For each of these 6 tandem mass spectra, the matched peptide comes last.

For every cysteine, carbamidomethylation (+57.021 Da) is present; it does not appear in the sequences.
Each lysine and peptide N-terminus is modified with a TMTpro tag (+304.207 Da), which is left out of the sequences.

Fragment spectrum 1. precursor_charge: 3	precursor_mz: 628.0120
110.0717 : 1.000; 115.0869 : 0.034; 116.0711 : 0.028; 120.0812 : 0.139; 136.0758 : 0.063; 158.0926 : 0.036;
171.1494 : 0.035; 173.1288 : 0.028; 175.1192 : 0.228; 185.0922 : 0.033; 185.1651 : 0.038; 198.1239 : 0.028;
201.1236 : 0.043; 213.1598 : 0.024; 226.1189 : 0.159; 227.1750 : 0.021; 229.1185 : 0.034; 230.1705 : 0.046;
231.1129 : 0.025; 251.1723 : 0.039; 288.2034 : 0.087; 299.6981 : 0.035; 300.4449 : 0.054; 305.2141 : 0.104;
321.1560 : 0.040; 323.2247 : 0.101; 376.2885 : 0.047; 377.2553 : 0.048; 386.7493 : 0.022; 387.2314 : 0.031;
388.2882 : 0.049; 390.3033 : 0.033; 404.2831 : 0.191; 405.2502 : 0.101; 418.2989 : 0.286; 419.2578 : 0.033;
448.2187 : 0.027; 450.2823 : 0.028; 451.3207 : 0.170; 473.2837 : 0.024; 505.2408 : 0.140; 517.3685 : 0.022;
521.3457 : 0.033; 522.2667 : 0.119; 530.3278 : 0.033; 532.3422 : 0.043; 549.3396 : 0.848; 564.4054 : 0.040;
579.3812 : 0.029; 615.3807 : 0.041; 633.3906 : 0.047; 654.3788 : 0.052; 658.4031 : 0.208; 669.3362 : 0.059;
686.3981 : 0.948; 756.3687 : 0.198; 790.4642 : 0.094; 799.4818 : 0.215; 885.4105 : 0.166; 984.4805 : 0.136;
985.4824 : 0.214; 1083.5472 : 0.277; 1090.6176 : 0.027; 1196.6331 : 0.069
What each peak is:
mz,ion
175.1192,y1 +R
522.2667,y4 +PSY
669.3362,y5 +F
756.3687,y6 +S
885.4105,y7 +E
984.4805,y8 +V
1083.5472,y9 +V
1196.6331,y10 +L
418.2989,b1 +L
549.3396,b2 +M
686.3981,b3 +H
799.4818,b4 +L
158.0926,y1-NH3
321.1560,y2-NH3
505.2408,y4-NH3
390.3033,a1
521.3457,a2
658.4031,a3
185.0922,int. PS
185.1651,int. LV-CO
201.1236,int. VE-CO
213.1598,int. LV
229.1185,int. VE
110.0717,Imm-H
120.0812,Imm-F
136.0758,Imm-Y
305.2141,cleaved tag
Top hit: LMHLVVESFPSYR, 0.99
Mods: only the fixed ones
Share of listed intensity explained: 72%
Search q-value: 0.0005
Neutral mass: 1881.014 Da
Residues the ladder does not order: P10-Y12

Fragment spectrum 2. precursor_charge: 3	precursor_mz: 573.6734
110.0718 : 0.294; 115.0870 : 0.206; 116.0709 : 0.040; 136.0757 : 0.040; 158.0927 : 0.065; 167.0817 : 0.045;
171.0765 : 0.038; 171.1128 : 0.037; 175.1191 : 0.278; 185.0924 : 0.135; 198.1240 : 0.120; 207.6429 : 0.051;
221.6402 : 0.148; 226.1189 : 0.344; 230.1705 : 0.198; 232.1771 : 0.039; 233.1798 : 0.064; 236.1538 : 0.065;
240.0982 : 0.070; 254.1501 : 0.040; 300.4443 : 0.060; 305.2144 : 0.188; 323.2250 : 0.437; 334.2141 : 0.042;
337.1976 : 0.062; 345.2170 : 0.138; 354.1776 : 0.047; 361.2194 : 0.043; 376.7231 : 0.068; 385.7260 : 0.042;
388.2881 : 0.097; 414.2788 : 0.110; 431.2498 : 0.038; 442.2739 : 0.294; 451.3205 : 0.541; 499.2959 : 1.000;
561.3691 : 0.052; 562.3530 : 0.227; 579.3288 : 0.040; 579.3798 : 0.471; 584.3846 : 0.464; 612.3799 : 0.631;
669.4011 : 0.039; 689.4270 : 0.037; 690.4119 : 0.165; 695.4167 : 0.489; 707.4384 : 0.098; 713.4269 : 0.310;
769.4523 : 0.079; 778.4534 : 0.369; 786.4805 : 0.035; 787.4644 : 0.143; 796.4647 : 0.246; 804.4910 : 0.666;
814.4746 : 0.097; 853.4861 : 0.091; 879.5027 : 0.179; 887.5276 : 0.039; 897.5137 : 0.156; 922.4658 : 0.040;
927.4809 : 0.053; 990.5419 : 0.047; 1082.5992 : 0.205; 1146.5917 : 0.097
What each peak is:
mz,ion
451.3205,y1 +K
579.3798,y2 +Q
707.4384,y3 +Q
804.4910,y4 +P
442.2739,b1 +H
221.6402,b1++
499.2959,b2 +G
612.3799,b3 +L
713.4269,b4 +T
814.4746,b5 +T
561.3691,y2-H2O
562.3530,y2-NH3
689.4270,y3-H2O
690.4119,y3-NH3
786.4805,y4-H2O
787.4644,y4-NH3
887.5276,y5-H2O
695.4167,b4-H2O
796.4647,b5-H2O
897.5137,b6-H2O
414.2788,a1
584.3846,a3
171.1128,int. GL
198.1240,int. PQ-CO
226.1189,int. PQ
354.1776,int. PQQ
110.0718,Imm-H
305.2144,cleaved tag
Top hit: HGLTTTPQQK, 0.99
Mods: only the fixed ones
Share of listed intensity explained: 67%
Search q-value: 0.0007
Neutral mass: 1717.998 Da
Residues the ladder does not order: none

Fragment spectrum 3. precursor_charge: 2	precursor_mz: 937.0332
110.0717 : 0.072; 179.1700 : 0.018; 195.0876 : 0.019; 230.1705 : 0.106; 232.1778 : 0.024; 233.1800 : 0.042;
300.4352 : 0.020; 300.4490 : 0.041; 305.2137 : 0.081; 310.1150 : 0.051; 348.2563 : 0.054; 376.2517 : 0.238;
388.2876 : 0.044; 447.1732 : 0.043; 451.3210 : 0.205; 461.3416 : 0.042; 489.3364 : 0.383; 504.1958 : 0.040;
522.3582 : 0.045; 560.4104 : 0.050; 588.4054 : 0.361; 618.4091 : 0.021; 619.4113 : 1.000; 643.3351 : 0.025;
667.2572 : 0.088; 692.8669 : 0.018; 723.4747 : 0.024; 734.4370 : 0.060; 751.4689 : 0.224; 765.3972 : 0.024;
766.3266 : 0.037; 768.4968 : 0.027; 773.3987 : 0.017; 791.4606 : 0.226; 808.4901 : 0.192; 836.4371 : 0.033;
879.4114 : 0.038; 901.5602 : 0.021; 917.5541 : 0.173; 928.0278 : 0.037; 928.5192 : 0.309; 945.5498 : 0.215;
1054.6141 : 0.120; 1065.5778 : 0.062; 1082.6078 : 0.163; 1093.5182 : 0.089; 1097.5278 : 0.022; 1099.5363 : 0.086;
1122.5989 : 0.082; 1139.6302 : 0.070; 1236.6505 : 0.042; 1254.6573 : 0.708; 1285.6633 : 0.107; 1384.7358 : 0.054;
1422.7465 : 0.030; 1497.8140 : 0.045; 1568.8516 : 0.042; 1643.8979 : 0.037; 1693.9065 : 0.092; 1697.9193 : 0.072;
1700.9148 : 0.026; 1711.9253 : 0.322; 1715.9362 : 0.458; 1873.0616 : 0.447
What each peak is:
mz,ion
451.3210,y1 +K
522.3582,y2 +A
619.4113,y3 +P
734.4370,y4 +D
791.4606,y5 +G
928.5192,y6 +H
1065.5778,y7 +H
1122.5989,y8 +G
1285.6633,y9 +Y
643.3351,y9++
1384.7358,y10 +V
692.8669,y10++
1497.8140,y11 +L
376.2517,b1 +A
489.3364,b2 +L
588.4054,b3 +V
751.4689,b4 +Y
808.4901,b5 +G
945.5498,b6 +H
1082.6078,b7 +H
1139.6302,b8 +G
1254.6573,b9 +D
1422.7465,b11 +PA
1236.6505,b9-H2O
348.2563,a1
461.3416,a2
560.4104,a3
723.4747,a4
917.5541,a6
1054.6141,a7
928.0278,prec-H2O++
1873.0616,prec
195.0876,int. GH
310.1150,int. HGD
447.1732,int. HHGD
110.0717,Imm-H
305.2137,cleaved tag
Top hit: ALVYGHHGDPAK, 0.99
Mods: only the fixed ones
Share of listed intensity explained: 76%
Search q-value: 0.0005
Neutral mass: 1872.052 Da
Residues the ladder does not order: none

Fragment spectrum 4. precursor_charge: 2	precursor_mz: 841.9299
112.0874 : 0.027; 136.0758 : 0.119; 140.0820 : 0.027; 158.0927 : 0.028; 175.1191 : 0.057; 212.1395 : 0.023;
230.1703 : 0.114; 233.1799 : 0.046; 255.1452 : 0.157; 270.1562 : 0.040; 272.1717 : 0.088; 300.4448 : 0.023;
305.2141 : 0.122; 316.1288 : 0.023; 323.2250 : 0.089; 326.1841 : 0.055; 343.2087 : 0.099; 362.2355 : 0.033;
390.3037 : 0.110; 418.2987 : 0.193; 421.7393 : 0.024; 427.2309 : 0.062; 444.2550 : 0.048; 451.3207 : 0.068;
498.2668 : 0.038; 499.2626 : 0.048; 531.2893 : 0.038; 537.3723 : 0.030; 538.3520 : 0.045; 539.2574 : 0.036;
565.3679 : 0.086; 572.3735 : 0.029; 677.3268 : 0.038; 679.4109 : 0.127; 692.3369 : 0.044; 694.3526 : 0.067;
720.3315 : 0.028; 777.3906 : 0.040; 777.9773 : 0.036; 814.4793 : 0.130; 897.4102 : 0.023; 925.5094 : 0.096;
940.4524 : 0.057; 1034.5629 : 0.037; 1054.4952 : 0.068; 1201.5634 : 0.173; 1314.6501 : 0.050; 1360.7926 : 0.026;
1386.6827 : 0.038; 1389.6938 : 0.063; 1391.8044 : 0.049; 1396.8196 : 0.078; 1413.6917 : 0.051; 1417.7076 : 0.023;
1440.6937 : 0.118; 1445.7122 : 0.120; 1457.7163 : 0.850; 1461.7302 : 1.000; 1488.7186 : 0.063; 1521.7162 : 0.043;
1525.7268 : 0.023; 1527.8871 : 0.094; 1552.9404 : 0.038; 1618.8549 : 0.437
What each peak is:
mz,ion
175.1191,y1 +R
272.1717,y2 +P
343.2087,y3 +A
444.2550,y4 +T
531.2893,y5 +S
694.3526,y6 +Y
418.2987,b1 +L
565.3679,b2 +F
679.4109,b3 +N
158.0927,y1-NH3
255.1452,y2-NH3
326.1841,y3-NH3
427.2309,y4-NH3
677.3268,y6-NH3
777.3906,y7-CH4SO
940.4524,y8-CH4SO
1054.4952,y9-CH4SO
1201.5634,y10-CH4SO
925.5094,b5-CH4SO
390.3037,a1
537.3723,a2
112.0874,Imm-R-NH3
136.0758,Imm-Y
305.2141,cleaved tag
Top hit: LFNYM[+15.9949]YSTAPR, 0.90
Mods: oxidation on M5
Share of listed intensity explained: 32%
Neutral mass: 1681.845 Da
Residues the ladder does not order: Y4-M5

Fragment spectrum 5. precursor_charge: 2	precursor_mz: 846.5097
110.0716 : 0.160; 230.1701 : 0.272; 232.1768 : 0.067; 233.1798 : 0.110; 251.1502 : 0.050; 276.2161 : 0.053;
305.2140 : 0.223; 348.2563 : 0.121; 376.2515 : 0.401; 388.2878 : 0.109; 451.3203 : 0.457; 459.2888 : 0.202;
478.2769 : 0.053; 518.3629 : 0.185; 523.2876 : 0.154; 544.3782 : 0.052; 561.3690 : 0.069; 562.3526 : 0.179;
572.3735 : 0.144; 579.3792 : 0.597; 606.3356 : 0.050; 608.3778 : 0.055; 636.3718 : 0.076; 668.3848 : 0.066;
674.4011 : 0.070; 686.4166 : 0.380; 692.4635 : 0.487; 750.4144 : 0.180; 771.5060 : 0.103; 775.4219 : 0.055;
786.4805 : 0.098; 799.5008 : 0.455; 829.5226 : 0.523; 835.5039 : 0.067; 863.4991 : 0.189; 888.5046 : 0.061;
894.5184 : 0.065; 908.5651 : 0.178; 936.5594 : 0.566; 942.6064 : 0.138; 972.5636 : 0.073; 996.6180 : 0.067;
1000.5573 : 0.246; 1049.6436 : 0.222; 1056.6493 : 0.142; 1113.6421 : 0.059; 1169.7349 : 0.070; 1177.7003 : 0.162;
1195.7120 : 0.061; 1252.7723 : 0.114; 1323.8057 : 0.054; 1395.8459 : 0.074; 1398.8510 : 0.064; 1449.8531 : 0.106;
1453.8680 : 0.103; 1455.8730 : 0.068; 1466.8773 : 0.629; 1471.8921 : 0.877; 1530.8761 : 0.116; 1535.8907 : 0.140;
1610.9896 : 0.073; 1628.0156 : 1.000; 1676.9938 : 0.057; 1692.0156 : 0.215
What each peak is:
mz,ion
451.3203,y1 +K
579.3792,y2 +Q
692.4635,y3 +I
829.5226,y4 +H
942.6064,y5 +L
1056.6493,y6 +N
1169.7349,y7 +I
376.2515,b1 +A
523.2876,b2 +M[+15.9949]
636.3718,b3 +I
750.4144,b4 +N
863.4991,b5 +L
1000.5573,b6 +H
1113.6421,b7 +I
561.3690,y2-H2O
562.3526,y2-NH3
1252.7723,y8-CH4SO
459.2888,b2-CH4SO
572.3735,b3-CH4SO
686.4166,b4-CH4SO
799.5008,b5-CH4SO
936.5594,b6-CH4SO
1049.6436,b7-CH4SO
1177.7003,b8-CH4SO
348.2563,a1
608.3778,a3
835.5039,a5
972.5636,a6
1692.0156,prec
478.2769,int. INLH
110.0716,Imm-H
305.2140,cleaved tag
Top hit: AM[+15.9949]INLHIQK, 0.99
Mods: oxidation on M2
Share of listed intensity explained: 58%
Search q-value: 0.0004
Neutral mass: 1691.005 Da
Residues the ladder does not order: none

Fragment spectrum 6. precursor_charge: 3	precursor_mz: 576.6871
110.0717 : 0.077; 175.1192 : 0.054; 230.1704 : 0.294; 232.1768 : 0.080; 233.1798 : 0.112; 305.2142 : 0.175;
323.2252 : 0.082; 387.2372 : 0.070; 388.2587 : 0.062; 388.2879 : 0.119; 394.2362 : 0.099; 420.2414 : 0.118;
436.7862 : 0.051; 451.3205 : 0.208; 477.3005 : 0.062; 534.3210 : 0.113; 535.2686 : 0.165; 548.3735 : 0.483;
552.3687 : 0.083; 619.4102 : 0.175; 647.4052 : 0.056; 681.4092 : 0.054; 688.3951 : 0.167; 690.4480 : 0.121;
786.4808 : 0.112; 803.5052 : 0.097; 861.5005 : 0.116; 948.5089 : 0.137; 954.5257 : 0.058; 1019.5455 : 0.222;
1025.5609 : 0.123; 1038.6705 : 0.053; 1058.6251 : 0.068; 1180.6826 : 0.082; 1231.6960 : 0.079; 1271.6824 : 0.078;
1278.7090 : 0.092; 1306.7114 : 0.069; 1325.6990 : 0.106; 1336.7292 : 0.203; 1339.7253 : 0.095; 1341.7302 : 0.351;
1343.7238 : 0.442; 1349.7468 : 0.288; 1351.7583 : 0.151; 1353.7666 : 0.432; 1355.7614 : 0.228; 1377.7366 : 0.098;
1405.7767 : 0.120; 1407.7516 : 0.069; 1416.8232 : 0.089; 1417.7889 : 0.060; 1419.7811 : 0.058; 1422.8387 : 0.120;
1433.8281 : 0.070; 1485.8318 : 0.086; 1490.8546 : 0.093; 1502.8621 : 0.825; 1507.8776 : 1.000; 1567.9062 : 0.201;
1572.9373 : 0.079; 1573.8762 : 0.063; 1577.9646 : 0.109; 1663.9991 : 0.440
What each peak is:
mz,ion
451.3205,y1 +K
548.3735,y2 +P
619.4102,y3 +A
690.4480,y4 +A
420.2414,b1 +D
535.2686,b2 +D
1180.6826,b6
305.2142,cleaved tag
Top hit: DDAKAAPK, 0.90
Mods: only the fixed ones
Share of listed intensity explained: 15%
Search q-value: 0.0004
Neutral mass: 1727.039 Da
Residues the ladder does not order: A3-K4

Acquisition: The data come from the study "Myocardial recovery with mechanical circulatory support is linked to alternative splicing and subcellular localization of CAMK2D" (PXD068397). Sampled organism(s): Homo sapiens. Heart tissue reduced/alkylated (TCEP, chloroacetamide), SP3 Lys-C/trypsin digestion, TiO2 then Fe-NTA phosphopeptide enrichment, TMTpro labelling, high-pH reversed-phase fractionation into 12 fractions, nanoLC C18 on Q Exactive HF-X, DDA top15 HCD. Protein cleavage by trypsin. Acquisition was done on Q Exactive HF-X. Fragment m/z values are singly charged equivalents where a charge could be assigned, and as recorded otherwise.